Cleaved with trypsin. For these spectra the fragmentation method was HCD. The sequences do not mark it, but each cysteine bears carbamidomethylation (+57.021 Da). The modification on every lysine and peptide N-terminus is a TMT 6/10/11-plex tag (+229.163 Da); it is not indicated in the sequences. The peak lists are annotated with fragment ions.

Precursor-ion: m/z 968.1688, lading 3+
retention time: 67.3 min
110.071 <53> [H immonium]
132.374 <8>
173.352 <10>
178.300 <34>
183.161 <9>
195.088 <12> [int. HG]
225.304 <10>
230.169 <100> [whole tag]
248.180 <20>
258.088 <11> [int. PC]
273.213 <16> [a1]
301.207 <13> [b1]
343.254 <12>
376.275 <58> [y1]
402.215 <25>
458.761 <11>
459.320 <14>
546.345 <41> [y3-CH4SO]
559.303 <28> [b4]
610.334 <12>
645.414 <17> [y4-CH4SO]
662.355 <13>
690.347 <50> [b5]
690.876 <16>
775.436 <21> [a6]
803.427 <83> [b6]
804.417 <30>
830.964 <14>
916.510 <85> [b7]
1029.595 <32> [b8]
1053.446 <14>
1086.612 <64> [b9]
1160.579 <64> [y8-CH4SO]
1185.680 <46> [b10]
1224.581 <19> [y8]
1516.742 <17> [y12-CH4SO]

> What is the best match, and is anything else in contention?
{"AGSNMLLIGVHGPTTPCEEVSM(+15.99)K": 0.99}

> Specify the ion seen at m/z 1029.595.
Ion: b8. m/z: 1029.595. Corresponds to the first 8 residues (AGSNMLLI), charge 1+.